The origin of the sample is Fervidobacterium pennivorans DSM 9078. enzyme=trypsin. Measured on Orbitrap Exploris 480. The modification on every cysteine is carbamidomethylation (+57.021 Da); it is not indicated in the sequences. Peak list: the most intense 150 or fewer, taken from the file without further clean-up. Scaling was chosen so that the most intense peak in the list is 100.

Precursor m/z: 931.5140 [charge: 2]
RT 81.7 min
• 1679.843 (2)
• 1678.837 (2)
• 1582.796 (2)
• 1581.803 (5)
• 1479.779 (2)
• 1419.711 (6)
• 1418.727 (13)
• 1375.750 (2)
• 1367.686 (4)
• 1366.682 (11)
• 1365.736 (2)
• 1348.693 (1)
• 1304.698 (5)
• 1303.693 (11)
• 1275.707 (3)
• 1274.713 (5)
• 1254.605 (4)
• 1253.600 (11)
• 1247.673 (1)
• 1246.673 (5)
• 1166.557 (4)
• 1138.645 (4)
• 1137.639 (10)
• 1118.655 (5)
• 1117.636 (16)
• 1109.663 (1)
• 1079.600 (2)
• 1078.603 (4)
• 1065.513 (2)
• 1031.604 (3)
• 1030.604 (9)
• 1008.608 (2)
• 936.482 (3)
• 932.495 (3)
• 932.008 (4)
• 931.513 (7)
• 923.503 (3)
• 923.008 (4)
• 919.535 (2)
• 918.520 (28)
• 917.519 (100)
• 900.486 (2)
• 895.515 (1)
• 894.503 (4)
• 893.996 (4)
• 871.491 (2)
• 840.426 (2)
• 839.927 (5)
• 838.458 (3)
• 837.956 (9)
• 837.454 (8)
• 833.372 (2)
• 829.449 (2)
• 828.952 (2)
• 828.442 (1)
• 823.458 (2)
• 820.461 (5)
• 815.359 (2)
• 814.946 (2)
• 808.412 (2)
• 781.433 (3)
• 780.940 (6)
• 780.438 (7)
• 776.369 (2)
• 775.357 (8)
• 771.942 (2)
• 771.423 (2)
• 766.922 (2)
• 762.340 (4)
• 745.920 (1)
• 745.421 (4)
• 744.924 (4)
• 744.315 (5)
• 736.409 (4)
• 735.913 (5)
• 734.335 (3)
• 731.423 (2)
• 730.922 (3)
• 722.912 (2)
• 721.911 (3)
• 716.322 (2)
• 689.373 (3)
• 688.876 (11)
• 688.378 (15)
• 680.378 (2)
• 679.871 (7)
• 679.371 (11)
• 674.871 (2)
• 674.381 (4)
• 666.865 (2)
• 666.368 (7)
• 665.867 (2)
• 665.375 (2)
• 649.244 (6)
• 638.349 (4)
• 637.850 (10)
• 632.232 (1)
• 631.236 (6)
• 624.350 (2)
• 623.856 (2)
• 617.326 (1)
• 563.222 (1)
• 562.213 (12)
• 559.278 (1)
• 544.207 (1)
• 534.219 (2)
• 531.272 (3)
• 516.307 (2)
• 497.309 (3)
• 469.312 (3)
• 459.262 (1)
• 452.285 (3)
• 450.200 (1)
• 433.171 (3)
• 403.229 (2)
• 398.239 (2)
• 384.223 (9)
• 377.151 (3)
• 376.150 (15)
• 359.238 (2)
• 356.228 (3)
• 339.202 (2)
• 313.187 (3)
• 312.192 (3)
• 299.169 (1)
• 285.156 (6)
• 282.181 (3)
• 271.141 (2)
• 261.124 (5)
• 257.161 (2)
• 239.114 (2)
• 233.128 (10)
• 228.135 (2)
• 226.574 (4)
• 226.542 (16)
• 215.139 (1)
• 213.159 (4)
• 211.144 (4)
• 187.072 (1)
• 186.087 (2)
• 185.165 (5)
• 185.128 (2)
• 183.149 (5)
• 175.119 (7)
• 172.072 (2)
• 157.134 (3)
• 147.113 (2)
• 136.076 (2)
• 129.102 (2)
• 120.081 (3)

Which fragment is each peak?
ion	m/z
y12	1365.736
b4	313.187
b5 +A	384.223
b6 +I	497.309
b10	1008.608
b11 +E	1137.639
b12 +H	1274.713
b12 2+	637.850
b13 +T	1375.750
b13 2+	688.378
b14 2+ +I	744.924
b15 2+ +A	780.438
b16 2+ +N	837.454
b17 2+ +L	893.996
y3-H2O	285.156
y12-NH3	1348.693
y14-NH3 2+	766.922
b13-H2O 2+	679.371
b14-H2O 2+	735.913
b15-H2O 2+	771.423
b16-H2O 2+	828.442
b16-NH3 2+	828.952
a5	356.228
a6	469.312
parent-NH3 2+	923.008
parent 2+	931.513
b12 2+ 13C	638.349
b13-H2O 2+ 13C	679.871
b13-H2O 2+ 13C2	680.378
b13 2+ 13C	688.876
b13 2+ 13C2	689.373
b14-H2O 2+ 13C	736.409
b14 2+ 13C	745.421
b14 2+ 13C2	745.920
b15 2+ 13C	780.940
b16-NH3 2+ 13C	829.449
b16 2+ 13C	837.956
b16 2+ 13C2	838.458
b17 2+ 13C	894.503
parent-NH3 2+ 13C	923.503
parent 2+ 13C	932.008
b11 13C	1138.645
b12 13C	1275.707

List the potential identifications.
AALGAIQNRLEHTIANLG (0.99)

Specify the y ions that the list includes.
y12.